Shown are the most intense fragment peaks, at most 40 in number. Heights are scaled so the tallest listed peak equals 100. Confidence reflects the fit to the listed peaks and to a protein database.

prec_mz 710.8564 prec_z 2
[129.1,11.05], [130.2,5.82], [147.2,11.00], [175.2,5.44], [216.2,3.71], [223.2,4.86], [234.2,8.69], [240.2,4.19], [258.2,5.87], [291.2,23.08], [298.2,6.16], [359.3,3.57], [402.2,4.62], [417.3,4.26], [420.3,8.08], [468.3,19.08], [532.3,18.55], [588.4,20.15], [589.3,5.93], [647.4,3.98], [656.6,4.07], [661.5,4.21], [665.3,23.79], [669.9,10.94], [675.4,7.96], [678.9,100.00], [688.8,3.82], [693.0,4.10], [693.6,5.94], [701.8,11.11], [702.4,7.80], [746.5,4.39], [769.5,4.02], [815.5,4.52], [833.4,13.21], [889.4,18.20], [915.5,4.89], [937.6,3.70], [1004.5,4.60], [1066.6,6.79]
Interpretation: M(+15.99)RLN(+0.98)TLSPAEGSK [0.99]
PTMs: oxidation on M1 and deamidation on N4 | Calculated monoisotopic mass: 1419.7028 Da | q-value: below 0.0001 | Observed mass: 1419.698 Da | Residues whose order the peaks leave open: M1-L3, T5-L6, P8-A9
Fragment annotation: y(1)-H2O = 129.1 | y(1) = 147.2 | y(2)-H2O = 216.2 | y(2) = 234.2 | y(3) = 291.2 | y(4)-H2O = 402.2 | b(3) = 417.3 | y(4) = 420.3 | b(4) = 532.3 | y(6) = 588.4 | y(6) 13C = 589.3 | y(7) = 675.4 | prec-H2O++ = 701.8 | b(6) = 746.5 | b(7)-H2O = 815.5 | b(7) = 833.4 | y(9) = 889.4 | y(10) = 1004.5

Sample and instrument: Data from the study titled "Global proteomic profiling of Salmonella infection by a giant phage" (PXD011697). Sample source (organism): Salmonella phage SPN3US. Experimental condition: material: cells; medium: M9CA medium with glucose. Digest: trypsin. Mass spectrometer used: Orbitrap Fusion Lumos. Fragment m/z values are accurate only to about 0.5.